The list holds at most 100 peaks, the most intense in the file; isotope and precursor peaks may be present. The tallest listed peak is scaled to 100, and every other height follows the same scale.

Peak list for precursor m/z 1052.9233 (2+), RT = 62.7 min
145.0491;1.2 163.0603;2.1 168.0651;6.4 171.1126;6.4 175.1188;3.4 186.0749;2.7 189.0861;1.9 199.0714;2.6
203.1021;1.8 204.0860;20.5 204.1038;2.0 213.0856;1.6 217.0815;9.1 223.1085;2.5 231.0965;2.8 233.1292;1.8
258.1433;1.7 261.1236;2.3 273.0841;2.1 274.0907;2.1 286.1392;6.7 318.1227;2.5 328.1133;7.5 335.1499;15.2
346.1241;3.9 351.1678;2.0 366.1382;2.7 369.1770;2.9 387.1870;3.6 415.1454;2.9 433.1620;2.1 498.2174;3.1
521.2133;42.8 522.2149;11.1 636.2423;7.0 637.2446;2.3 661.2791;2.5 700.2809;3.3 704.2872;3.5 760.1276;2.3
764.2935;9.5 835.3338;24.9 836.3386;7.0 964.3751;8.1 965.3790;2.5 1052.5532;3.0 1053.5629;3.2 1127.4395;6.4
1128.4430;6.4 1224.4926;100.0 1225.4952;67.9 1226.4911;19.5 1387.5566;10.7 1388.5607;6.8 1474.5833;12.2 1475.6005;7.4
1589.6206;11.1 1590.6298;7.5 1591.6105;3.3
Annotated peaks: 175.1188: y1; 335.1499: y2; 521.2133: y4; 636.2423: y5; 764.2935: y6; 835.3338: y7; 964.3751: y8; 1127.4395: y9; 1224.4926: y10; 1387.5566: y11; 1474.5833: y12; 1589.6206: y13; 171.1126: b2; 286.1392: b3; 387.1870: b4; 318.1227: y2-NH3; 369.1770: b4-H2O; 498.2174: b5-H2O; 700.2809: b7-H2O; 258.1433: a3; 189.0861: internal-DT-CO; 199.0714: internal-DT-H2O; 203.1021: internal-TE-CO; 213.0856: internal-TE-H2O; 217.0815: internal-DT; 231.0965: internal-TE; 233.1292: internal-YP-CO; 261.1236: internal-YP; 328.1133: internal-DTE-H2O; 346.1241: internal-DTE; 704.2872: internal-PYEAQD; 522.2149: y4 iso1; 637.2446: y5 iso1; 836.3386: y7 iso1; 965.3790: y8 iso1; 1128.4430: y9 iso1; 1225.4952: y10 iso1; 1226.4911: y10 iso2; 1388.5607: y11 iso1; 1590.6298: y13 iso1
Rank 1: GLDTEDSYPYEAQDGEC(cam)R
Conf.: almost certain
Other contenders: n/a
Mods: carbamidomethylation on C17; Chemical formula: C86H125N23O37S; Calculated monoisotopic mass: 2103.8327 Da; Mass error: -0.3 ppm; Share of listed intensity explained: 86%; Bond coverage: 15 of 17; Species: Danio rerio; Precursor neutral mass: 2103.832 Da

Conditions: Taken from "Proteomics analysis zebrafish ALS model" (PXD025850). The sample material stems from Danio rerio. Experimental condition: material: whole larvae; time: 6 days post fertilization. Protease for the digest: trypsin. MS/MS acquired on Q Exactive.